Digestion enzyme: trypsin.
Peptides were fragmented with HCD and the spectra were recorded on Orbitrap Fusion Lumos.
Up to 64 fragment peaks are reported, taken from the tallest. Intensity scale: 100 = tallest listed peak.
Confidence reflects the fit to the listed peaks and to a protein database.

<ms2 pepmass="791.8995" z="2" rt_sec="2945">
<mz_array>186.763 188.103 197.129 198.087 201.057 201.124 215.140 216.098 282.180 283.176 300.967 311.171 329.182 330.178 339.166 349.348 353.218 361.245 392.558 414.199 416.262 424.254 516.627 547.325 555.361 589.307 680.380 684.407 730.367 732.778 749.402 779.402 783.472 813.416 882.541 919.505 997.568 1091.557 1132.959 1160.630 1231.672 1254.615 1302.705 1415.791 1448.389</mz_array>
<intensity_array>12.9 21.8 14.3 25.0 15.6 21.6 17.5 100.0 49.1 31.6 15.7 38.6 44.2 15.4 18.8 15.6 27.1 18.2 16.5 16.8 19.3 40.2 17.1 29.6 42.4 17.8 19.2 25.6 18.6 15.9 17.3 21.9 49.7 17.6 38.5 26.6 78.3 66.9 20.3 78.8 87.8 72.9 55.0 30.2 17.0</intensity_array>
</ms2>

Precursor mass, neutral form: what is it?
Evaluating 2 × (m/z − 1.00728) gives 1581.784 Da.

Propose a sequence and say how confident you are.
NTLYGDGLAMWLTK
Assignment confidence: 99%
Other contenders: none in contention

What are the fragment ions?
188.103: a2
198.087: b2-H2O
216.098: b2
311.171: b3-H2O
329.182: b3
361.245: y3
547.325: y4
749.402: y6
919.505: y8
1091.557: y10
1254.615: y11

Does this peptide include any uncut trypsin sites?
None present.